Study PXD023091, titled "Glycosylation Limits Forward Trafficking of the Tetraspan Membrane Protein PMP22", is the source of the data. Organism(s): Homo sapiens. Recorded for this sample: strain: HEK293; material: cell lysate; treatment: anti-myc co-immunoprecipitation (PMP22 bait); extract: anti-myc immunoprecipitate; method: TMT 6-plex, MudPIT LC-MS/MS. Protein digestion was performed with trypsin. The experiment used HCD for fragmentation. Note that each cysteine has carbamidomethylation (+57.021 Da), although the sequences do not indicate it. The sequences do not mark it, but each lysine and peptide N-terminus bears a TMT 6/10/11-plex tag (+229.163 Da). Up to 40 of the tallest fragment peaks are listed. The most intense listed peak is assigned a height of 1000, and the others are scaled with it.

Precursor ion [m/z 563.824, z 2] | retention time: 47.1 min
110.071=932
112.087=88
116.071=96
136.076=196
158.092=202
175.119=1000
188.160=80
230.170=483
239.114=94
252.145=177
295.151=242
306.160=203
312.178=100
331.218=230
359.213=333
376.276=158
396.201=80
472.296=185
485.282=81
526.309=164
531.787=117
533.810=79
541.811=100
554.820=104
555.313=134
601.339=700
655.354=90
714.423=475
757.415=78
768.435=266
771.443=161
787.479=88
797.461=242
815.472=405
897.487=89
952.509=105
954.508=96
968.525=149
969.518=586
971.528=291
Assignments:
175.119  y1
312.178  y2
526.309  y4
655.354  y5
768.435  y6
359.213  b1
472.296  b2
601.339  b3
714.423  b4
815.472  b5
158.092  y1-17
295.151  y2-17
396.201  y3-17
797.461  b5-18
331.218  a1
787.479  a5
554.820  prec-18^2
555.313  prec-17^2
239.114  int. TH
110.071  imm(H)
112.087  imm(R-17)
230.170  whole tag
ID: EIELTHR (confidence 0.99)
Modified residues: only the fixed ones | Formula: C46[13C]4H84N13[15N]O15 | Theoretical neutral mass: 1125.6345 Da | Bond coverage: 6 of 6 | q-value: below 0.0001 | Source protein: U4/U6 small nuclear ribonucleoprotein Prp3 (PRPF3, O43395) | Order taken from the database: none